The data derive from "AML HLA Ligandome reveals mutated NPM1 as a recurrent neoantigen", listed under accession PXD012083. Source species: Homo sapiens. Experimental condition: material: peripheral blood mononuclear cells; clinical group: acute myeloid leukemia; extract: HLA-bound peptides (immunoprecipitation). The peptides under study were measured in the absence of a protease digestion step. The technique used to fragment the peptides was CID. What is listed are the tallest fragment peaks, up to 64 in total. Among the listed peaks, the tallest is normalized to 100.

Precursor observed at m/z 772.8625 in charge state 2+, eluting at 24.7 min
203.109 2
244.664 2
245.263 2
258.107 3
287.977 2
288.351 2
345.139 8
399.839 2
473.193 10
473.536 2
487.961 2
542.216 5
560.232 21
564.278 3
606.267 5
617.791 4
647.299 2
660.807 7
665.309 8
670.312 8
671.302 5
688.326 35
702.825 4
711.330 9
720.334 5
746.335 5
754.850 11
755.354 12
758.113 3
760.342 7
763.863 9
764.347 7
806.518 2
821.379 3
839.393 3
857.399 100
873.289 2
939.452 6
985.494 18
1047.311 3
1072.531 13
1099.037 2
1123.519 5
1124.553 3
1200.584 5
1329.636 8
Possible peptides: {"SQEQSKPPGPSGASTS": "99%"}
Modifications: none; Formula: C62H101N19O27; Calculated monoisotopic mass: 1543.7114 Da; Share of listed intensity explained: 81%; Bond coverage: 9 of 15; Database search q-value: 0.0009; From protein: Myeloid cell nuclear differentiation antigen (MNDA, P41218); Protein's organism: Homo sapiens; Order not fixed by the main ion series: S1-Q2, P8-G9, P10-S11, G12-T15
Fragment ions:
203.109 2 unknown
244.664 2 unknown
245.263 2 unknown
258.107 3 int. QE
287.977 2 unknown
288.351 2 unknown
345.139 8 b3
399.839 2 unknown
473.193 10 b4
473.536 2 unknown
487.961 2 unknown
542.216 5 b5-H2O
560.232 21 b5
564.278 3 unknown
606.267 5 y7
617.791 4 b13-NH3++
647.299 2 unknown
660.807 7 b14-H2O++
665.309 8 y14++
670.312 8 b6-H2O
671.302 5 b6-NH3
688.326 35 b6
702.825 4 unknown
711.330 9 b15-H2O++
720.334 5 b15++
746.335 5 unknown
754.850 11 unknown
755.354 12 unknown
758.113 3 unknown
760.342 7 y9
763.863 9 precursor-H2O++
764.347 7 precursor-NH3++
806.518 2 unknown
821.379 3 unknown
839.393 3 y10-H2O
857.399 100 y10
873.289 2 unknown
939.452 6 b9
985.494 18 y11
1047.311 3 unknown
1072.531 13 y12
1099.037 2 unknown
1123.519 5 b11
1124.553 3 unknown
1200.584 5 y13
1329.636 8 y14